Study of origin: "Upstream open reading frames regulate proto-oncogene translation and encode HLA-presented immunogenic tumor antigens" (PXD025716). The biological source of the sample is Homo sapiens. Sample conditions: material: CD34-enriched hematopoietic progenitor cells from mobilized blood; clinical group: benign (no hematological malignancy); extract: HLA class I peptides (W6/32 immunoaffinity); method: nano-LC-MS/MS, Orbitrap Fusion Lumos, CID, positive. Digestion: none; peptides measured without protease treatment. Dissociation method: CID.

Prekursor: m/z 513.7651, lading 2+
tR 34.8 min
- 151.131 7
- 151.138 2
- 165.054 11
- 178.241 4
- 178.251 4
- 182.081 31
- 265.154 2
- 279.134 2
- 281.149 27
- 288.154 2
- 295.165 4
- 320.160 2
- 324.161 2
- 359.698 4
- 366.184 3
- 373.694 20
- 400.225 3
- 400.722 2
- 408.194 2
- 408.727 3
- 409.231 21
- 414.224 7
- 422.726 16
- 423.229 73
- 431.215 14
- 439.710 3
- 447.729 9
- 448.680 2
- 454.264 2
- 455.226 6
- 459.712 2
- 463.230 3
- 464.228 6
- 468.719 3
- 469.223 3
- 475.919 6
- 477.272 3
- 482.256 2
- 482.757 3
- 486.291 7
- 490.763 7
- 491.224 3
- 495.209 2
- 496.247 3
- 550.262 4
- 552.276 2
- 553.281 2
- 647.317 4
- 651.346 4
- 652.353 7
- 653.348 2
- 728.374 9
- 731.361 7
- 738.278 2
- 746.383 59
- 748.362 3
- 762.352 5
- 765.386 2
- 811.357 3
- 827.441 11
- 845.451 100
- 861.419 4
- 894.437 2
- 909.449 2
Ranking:
1) VPEHSPVVY 0.99
Mods: none
Molecular formula: C48H71N11O14
Precursor mass error: -2.5 ppm
Intensity explained: 64%
Backbone bonds with an ion: 6 of 8
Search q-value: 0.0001
Species: Homo sapiens
Neutral mass: 1025.516 Da
Order not shown by the fragments: P2-H4
Ions assigned: b8 at 845.451; b8²⁺ at 423.229; b7 at 746.383; y1 at 182.081; y2 at 281.149; b7²⁺ at 373.694; b8-H2O at 827.441; b7-H2O at 728.374; b8-H2O²⁺ at 414.224; y8²⁺ at 464.228; y8-H2O²⁺ at 455.226; b6 at 647.317; b5 at 550.262; y4 at 477.272; b4 at 463.230; y8-H2O at 909.449; b6²⁺ at 324.161